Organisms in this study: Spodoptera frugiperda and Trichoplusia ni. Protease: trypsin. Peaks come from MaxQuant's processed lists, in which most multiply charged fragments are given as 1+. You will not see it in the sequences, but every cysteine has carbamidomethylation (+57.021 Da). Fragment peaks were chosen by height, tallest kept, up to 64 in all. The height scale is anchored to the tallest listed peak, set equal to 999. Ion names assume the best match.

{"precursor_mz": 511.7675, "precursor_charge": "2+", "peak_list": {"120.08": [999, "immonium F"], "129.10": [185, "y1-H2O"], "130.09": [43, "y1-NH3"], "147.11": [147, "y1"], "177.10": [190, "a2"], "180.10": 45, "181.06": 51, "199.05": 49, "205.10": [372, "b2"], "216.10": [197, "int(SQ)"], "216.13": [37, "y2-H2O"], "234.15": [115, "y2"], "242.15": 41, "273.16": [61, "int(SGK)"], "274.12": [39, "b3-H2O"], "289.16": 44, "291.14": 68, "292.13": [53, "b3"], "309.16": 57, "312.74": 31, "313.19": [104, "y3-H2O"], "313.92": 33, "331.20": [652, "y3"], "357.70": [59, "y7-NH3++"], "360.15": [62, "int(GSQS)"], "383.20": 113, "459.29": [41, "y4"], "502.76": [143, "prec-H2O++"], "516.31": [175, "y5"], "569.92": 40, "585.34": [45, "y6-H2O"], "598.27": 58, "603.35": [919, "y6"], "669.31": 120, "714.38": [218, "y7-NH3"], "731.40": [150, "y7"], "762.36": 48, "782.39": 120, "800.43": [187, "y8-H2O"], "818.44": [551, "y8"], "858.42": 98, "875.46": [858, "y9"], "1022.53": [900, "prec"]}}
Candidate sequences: {"FGSQSGKPSK": "99%"}
PTMs: none | Elemental formula: C44H71N13O15 | Calculated monoisotopic mass: 1021.5193 Da | Error: +1.2 ppm | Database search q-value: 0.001 | Protein match: Peptidyl-prolyl cis-trans isomerase (LOC113500627, A0A7E5WAQ5) | Residues: 145-154 | Measured neutral mass: 1021.520 Da | Cleavage: one end was not made by the enzyme | Stretches of unproven order: none